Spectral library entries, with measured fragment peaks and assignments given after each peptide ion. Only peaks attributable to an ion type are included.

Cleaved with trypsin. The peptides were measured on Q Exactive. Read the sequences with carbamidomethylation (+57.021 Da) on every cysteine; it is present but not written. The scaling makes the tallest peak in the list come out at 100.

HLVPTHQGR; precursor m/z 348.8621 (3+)
112.087 7 imm. R-NH3
158.093 31 y1-NH3
175.119 49 y1
223.156 56 a2
232.140 41 y2
239.114 11 int. TH
249.132 17 y4^2
251.151 100 b2
332.208 55 b3-H2O
343.172 10 y3-NH3
360.200 78 y3
497.258 36 y4
598.303 18 y5
695.358 30 y6
Reliability: 99%

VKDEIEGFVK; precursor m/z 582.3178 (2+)
102.055 1 imm. E
120.081 10 imm. F
129.102 100 y1-H2O
130.086 12 y1-NH3
147.112 14 y1
211.143 2 b2-NH3
228.170 4 b2
246.180 7 y2
300.155 1 int. IEG
334.139 3 int. EGF
343.197 2 b3
358.159 3 int. DEI
393.248 1 y3
450.270 9 y4
561.303 2 y5-H2O
579.309 5 y5
692.393 5 y6
821.433 4 y7
936.464 27 y8
1064.557 8 y9
Reliability: 99%

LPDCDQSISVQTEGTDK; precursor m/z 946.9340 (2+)
130.086 2 y1-NH3
147.113 9 y1
183.150 5 a2
185.092 3 int. PD-CO
211.144 4 b2
213.087 15 int. PD
230.114 3 int. QT
262.140 10 y2
276.065 3 int. DC
308.162 2 b3-H2O
326.172 9 b3
363.188 5 y3
373.119 11 int. PDC
402.200 4 y4-H2O
404.125 5 int. CDQ
420.209 27 y4
488.146 29 int. PDCD
531.241 3 y5-H2O
549.253 12 y5
601.231 15 b5
616.204 17 int. PDCDQ
650.300 36 y6
703.240 11 int. PDCDQS
729.285 3 b6
760.348 3 y7-H2O
761.334 17 y7-NH3
778.364 30 y7
798.312 15 b7-H2O
816.321 6 b7
877.426 19 y8
881.379 5 y16-H2O^2
964.460 100 y9
998.428 4 b9-H2O
1077.545 41 y10
1146.562 4 y11-H2O
1164.578 39 y11
1275.609 19 y12-NH3
1292.636 10 y12
1407.661 21 y13
1567.684 14 y14
1682.718 38 y15
1779.777 25 y16
Reliability: 99%

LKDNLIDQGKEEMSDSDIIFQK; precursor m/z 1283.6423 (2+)
230.078 5 int. DN
257.161 7 y2-H2O
258.145 14 y2-NH3
275.172 9 y2
276.134 12 int. FQ
343.162 11 int. DNL
357.213 4 b3
422.241 39 y3
454.231 6 b4-NH3
456.247 5 int. DNLI
471.257 5 b4
535.325 19 y4
556.346 8 a5
567.313 8 b5-NH3
584.342 15 b5
648.409 14 y5
669.429 6 a6
697.425 18 b6
812.453 24 b7
850.468 15 y7
940.511 9 b8
1052.530 9 y9
1125.632 8 b10
1183.567 10 y10
1254.666 6 b11
1312.616 10 y11
1383.717 9 b12
1441.649 11 y12
1514.769 5 b13
1569.747 6 y13
1626.773 19 y14
1716.806 17 b15
1737.804 19 y15-NH3
1869.855 31 y16
1900.852 16 b17-H2O
1918.866 61 b17
1982.954 12 y17
2003.957 9 a18
2014.939 6 b18-NH3
2031.959 34 b18
2145.045 20 b19
2210.083 7 y19
2292.107 8 b20
2325.107 7 y20
2420.173 4 b21
2566.278 100 parent
Reliability: 99%

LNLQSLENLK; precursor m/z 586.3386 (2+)
84.044 6 imm. E-H2O
84.082 30 imm. K-NH3
86.097 100 imm. L/I
101.072 4 imm. Q
102.055 4 imm. E
129.103 40 y1-H2O
130.086 8 y1-NH3
147.113 14 y1
173.128 4 int. SL-CO
183.113 14 int. SL-H2O
200.140 10 a2
201.123 5 int. SL
211.108 8 b2-NH3
215.140 4 int. LE-CO
228.134 39 b2
242.151 4 int. LQ
243.135 4 int. LE
244.093 3 int. EN
260.198 5 y2
324.193 2 b3-NH3
341.219 6 b3
357.179 4 int. LEN
357.215 3 y3-NH3
374.240 10 y3
444.210 3 int. SLEN
485.272 3 y4-H2O
503.285 7 y4
616.367 4 y5
703.400 32 y6
813.445 2 y7-H2O
814.431 15 y7-NH3
831.457 8 y7
944.540 15 y8
1058.577 11 y9
Reliability: 99%